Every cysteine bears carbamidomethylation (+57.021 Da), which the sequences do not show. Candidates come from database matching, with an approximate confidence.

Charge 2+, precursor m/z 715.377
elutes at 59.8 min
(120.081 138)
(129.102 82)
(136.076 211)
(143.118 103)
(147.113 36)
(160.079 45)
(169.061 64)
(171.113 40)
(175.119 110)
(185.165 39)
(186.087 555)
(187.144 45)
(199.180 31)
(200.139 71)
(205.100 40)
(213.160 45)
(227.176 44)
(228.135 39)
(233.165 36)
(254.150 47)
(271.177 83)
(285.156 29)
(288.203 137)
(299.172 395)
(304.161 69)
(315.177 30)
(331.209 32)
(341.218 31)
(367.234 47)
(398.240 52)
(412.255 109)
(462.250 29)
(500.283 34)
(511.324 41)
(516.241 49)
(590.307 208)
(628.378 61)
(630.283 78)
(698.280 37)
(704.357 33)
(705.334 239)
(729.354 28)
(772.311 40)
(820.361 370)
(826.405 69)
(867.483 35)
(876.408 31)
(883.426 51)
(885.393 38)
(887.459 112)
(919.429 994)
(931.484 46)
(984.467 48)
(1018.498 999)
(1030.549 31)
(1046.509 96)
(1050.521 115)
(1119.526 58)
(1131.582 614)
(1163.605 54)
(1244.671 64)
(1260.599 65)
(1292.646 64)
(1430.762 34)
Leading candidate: ANILVVDDQMGVR
Estimated probability: 99%
Also possible: nothing close
Modified residues: none; Chemical formula: C60H104N18O20S; Monoisotopic mass: 1428.7395 Da; Backbone bonds with an ion: 10 of 12; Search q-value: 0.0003; Precursor neutral mass: 1428.739 Da; Order not shown by the fragments: A1-N2, G11-V12
Peak assignments: {"y1": 175.119, "y3": 331.209, "y4": 462.250, "y5": 590.307, "y6": 705.334, "y7": 820.361, "y8": 919.429, "y9": 1018.498, "y10": 1131.582, "y11": 1244.671, "b2": 186.087, "b3": 299.172, "b4": 412.255, "b5": 511.324, "b2-NH3": 169.061, "a3": 271.177, "int LV-CO": 185.165, "int IL-CO": 199.180, "int NI-CO": 200.139, "int LV": 213.160, "int IL": 227.176, "int NI": 228.135, "int NIL": 341.218}

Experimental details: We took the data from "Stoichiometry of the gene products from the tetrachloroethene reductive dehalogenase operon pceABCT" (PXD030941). Peptides were produced with trypsin as the protease. The data come from Orbitrap Exploris 480.